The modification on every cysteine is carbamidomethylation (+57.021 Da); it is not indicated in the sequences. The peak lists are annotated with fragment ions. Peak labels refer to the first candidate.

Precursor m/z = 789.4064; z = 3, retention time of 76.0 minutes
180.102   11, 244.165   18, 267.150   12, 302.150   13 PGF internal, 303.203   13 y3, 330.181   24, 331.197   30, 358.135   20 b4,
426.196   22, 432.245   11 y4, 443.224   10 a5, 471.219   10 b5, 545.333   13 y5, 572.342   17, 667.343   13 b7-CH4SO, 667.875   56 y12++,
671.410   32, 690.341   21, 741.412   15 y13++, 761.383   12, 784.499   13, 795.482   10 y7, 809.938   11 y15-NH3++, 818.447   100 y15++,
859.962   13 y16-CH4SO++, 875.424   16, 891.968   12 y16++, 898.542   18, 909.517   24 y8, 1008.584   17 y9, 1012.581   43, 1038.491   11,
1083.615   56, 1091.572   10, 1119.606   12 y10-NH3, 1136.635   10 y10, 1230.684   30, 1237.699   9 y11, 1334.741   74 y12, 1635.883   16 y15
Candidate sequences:
* AGNDLLM(+15.99)PGFPTQVNHIIEGVK	secure, 99%
PTMs: oxidation on M7; Elemental formula: C105H168N28O32S; Monoisotopic mass: 2365.2100 Da; Precursor mass error: -5.3 ppm; Intensity explained: 55%; Bonds covered: 14 of 21; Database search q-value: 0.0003; Protein: Exo-1,4-beta glucosidase (PBR_0352, D8DY03); Position in protein: 290-311

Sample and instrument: Organism of origin: Segatella baroniae B14. Recorded for this sample: strain: B14; material: cells; medium: M2-B. The protein sample was treated with trypsin for digestion. For these measurements the instrument was Q Exactive HF and fragmentation was done by HCD.